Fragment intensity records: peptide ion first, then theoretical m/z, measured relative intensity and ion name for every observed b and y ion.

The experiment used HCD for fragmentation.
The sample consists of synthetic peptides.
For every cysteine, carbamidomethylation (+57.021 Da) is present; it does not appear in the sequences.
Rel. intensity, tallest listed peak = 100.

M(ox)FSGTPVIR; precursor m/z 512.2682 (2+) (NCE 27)
	175.119[6] <y1>
	242.666[5] <y4++>
	288.203[3] <y2>
	295.111[44] <b2>
	382.143[12] <b3>
	387.271[1] <y3>
	439.165[1] <b4>
	484.324[37] <y4>
	540.212[3] <b5>
	585.372[6] <y5>
	642.393[43] <y6>
	729.425[100] <y7>
	876.494[15] <y8>

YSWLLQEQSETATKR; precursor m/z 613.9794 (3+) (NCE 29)
	175.119[8] <y1>
	251.103[18] <b2>
	288.677[4] <y5++>
	303.214[2] <y2>
	404.262[6] <y3>
	437.182[13] <b3>
	460.743[4] <y8++>
	475.299[7] <y4>
	525.265[18] <y9++>
	550.266[6] <b4>
	576.346[15] <y5>
	589.294[30] <y10++>
	645.836[100] <y11++>
	702.378[66] <y12++>
	705.389[10] <y6>
	792.421[30] <y7>
	795.418[62] <y13++>
	838.934[50] <y14++>
	920.480[20] <y8>
	1049.522[31] <y9>
	1177.581[15] <y10>
	1290.665[9] <y11>
	1403.749[1] <y12>

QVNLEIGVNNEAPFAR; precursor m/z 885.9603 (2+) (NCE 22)
	175.119[10] <y1>
	228.134[23] <b2>
	246.156[7] <y2>
	342.177[17] <b3>
	455.261[20] <b4>
	490.277[80] <y4>
	561.314[27] <y5>
	584.304[43] <b5>
	594.312[3] <y11++>
	690.357[7] <y6>
	697.388[40] <b6>
	754.409[7] <b7>
	772.397[13] <y14++>
	804.400[13] <y7>
	853.478[17] <b8>
	918.443[50] <y8>
	1017.511[17] <y9>
	1074.533[100] <y10>
	1187.617[50] <y11>
	1210.606[7] <b11>
	1281.643[17] <b12>
	1316.659[23] <y12>
	1429.743[7] <y13>
	1543.786[13] <y14>

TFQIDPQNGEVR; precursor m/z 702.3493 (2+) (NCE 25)
	175.119[4] <y1>
	249.123[18] <b2>
	274.187[4] <y2>
	377.182[47] <b3>
	400.206[12] <y7++>
	457.720[4] <y8++>
	460.251[6] <y4>
	490.266[13] <b4>
	574.294[6] <y5>
	578.291[22] <y10++>
	605.293[15] <b5>
	651.826[4] <y11++>
	702.353[33] <y6>
	799.406[100] <y7>
	914.433[69] <y8>
	1027.517[48] <y9>
	1155.575[20] <y10>

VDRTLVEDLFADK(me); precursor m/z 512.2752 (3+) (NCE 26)
	161.128[8] <y1>
	215.103[1] <b2>
	247.634[7] <y4++>
	276.155[9] <y2>
	293.171[7] <b5++>
	304.176[7] <y5++>
	342.706[7] <b6++>
	347.193[38] <y3>
	371.204[2] <b3>
	407.227[7] <b7++>
	426.211[1] <y7++>
	464.740[22] <b8++>
	472.251[4] <b4>
	475.745[3] <y8++>
	494.261[100] <y4>
	521.282[3] <b9++>
	585.336[64] <b5>
	607.345[26] <y5>
	660.862[4] <y11++>
	684.404[46] <b6>
	718.375[16] <y12++>
	722.372[51] <y6>
	813.446[13] <b7>
	851.415[45] <y7>
	928.473[50] <b8>
	950.483[5] <y8>
	1041.557[11] <b9>

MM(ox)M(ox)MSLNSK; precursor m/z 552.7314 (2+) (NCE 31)
	147.113[13] <y1>
	234.145[19] <y2>
	279.083[61] <b2>
	348.188[19] <y3>
	413.694[7] <y7++>
	426.119[4] <b3>
	461.272[8] <y4>
	487.211[31] <y8++>
	548.304[33] <y5>
	557.159[4] <b4>
	644.191[2] <b5>
	679.344[4] <y6>
	826.380[100] <y7>
	973.415[20] <y8>

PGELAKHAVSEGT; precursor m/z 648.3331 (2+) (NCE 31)
	120.066[28] <y1>
	155.081[27] <b2>
	177.087[18] <y2>
	284.124[72] <b3>
	393.162[26] <y4>
	397.208[27] <b4>
	402.722[17] <b8++>
	452.256[60] <b9++>
	468.245[24] <b5>
	492.230[10] <y5>
	495.772[36] <b10++>
	560.293[100] <b11++>
	571.296[10] <y11++>
	588.804[83] <b12++>
	596.340[25] <b6>
	599.807[27] <y12++>
	700.326[31] <y7>
	804.436[30] <b8>
	828.421[23] <y8>
	899.458[26] <y9>
	903.505[89] <b9>
	990.537[22] <b10>
	1012.542[20] <y10>
	1119.579[11] <b11>
	1198.606[15] <y12>

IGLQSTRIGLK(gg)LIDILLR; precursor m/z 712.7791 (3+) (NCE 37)
	171.113[16] <b2>
	175.119[18] <y1>
	284.197[7] <b3>
	288.203[4] <y2>
	401.287[5] <y3>
	412.255[3] <b4>
	514.371[45] <y4>
	549.356[3] <y8++>
	629.398[31] <y5>
	641.385[2] <b11++>
	742.482[31] <y6>
	756.436[11] <b7>
	769.001[4] <y12++>
	819.525[15] <y13++>
	855.566[32] <y7>
	863.041[100] <y14++>
	869.520[4] <b8>
	926.542[7] <b9>
	927.070[76] <y15++>
	983.612[20] <y16++>
	1012.123[98] <y17++>
	1039.626[9] <b10>
	1097.704[8] <y8>
	1210.788[3] <y9>
	1267.810[7] <y10>
	1281.764[4] <b11>
	1380.894[4] <y11>

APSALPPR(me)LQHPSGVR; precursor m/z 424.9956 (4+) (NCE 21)
	169.097[18] <b2>
	256.129[3] <b3>
	258.150[37] <y5++>
	402.740[9] <b8++>
	418.241[3] <y4>
	419.911[42] <y11+++>
	440.250[2] <b5>
	447.251[4] <y8++>
	457.605[23] <y12+++>
	481.284[12] <y13+++>
	510.295[100] <y14+++>
	515.294[9] <y5>
	537.303[7] <b6>
	542.646[31] <y15+++>
	580.836[6] <y10++>
	591.841[7] <b11++>
	629.362[63] <y11++>
	685.904[8] <y12++>
	721.423[3] <y13++>
	764.939[3] <y14++>